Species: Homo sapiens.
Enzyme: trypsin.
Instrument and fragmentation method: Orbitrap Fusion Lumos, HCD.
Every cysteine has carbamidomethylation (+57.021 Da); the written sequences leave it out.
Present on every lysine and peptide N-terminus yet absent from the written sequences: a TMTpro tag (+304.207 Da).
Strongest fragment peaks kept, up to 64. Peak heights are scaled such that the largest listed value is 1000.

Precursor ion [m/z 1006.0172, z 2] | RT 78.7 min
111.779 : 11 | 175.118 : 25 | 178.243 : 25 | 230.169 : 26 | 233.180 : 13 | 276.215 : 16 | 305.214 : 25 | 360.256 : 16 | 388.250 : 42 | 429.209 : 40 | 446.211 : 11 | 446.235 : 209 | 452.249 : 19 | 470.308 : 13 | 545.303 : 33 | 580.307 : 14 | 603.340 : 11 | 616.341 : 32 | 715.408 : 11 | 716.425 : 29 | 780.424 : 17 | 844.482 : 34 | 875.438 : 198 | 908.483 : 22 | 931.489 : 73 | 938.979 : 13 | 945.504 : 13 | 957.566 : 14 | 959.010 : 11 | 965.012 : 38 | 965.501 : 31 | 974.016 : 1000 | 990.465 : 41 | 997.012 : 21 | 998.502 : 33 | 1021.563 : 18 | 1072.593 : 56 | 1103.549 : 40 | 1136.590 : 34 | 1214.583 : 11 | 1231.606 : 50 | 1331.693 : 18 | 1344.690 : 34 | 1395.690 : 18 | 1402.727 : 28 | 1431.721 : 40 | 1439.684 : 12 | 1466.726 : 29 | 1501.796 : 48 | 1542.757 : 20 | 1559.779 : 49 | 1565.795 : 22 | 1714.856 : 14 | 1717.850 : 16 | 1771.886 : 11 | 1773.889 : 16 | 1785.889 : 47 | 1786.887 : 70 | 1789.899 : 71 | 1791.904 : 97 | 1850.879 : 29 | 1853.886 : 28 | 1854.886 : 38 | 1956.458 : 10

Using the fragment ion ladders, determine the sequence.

The precursor has m/z 1006.0172 and charge 2+, which gives a neutral mass of 2010.020 Da.

y ions read from the C-terminal end; the starting point is water plus a proton (19.018):
y1 175.118: +156.100 = R
y? 446.235: +271.117 = a gap that could be D + R
y? 545.303: +99.068 = V
y? 616.341: +71.038 = A
y? 715.408: +99.067 = V
y? 875.438: +160.030 = C(+57.02)
y? 990.465: +115.027 = D
y? 1103.549: +113.084 = L/I
y? 1231.606: +128.057 = Q
y? 1344.690: +113.084 = L/I
y? 1431.721: +87.031 = S
y? 1559.779: +128.058 = Q
From: last y ion; to: whole peptide (MH+); difference: 451.25 = M(+15.99) with the terminal +304.21

The b ladder begins at 1.007 (a proton) and is read from the N-terminus:
b1 452.249: +451.242 = M(+15.99) with the terminal +304.21
b2 580.307: +128.058 = Q
b4 780.424: +200.117 = a gap that could be L/I + S, or T + V
b5 908.483: +128.059 = Q
b6 1021.563: +113.080 = L/I
b7 1136.590: +115.027 = D
b9 1395.690: +259.100 = a gap that could be C(+57.02) + V, or M + Q
b10 1466.726: +71.036 = A
b11 1565.795: +99.069 = V

Together the steps give M(+15.99)QSLQLDCVAV(271.117 Da)R, with each open stretch written as its mass. Mass does not tell L from I, so L stands for either.

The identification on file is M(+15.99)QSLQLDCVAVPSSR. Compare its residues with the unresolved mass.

PSS weighs 271.117, for the gap of 271.117.
Total: 2010.020 Da calculated, 2010.020 Da from the precursor.

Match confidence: high
Fragment annotation:
* 175.118 = y1
* 446.235 = y4
* 545.303 = y5
* 616.341 = y6
* 715.408 = y7
* 875.438 = y8
* 990.465 = y9
* 1103.549 = y10
* 1231.606 = y11
* 1344.690 = y12
* 1431.721 = y13
* 1559.779 = y14
* 452.249 = b1
* 580.307 = b2
* 780.424 = b4
* 908.483 = b5
* 1021.563 = b6
* 1136.590 = b7
* 1395.690 = b9
* 1466.726 = b10
* 1565.795 = b11
* 429.209 = y4-NH3
* 1214.583 = y11-NH3
* 1542.757 = y14-NH3
* 603.340 = b3-CH4SO
* 716.425 = b4-CH4SO
* 844.482 = b5-CH4SO
* 957.566 = b6-CH4SO
* 1072.593 = b7-CH4SO
* 1331.693 = b9-CH4SO
* 1402.727 = b10-CH4SO
* 1501.796 = b11-CH4SO
* 974.016 = parent-CH4SO++
* 997.012 = parent-H2O++
* 305.214 = tag ion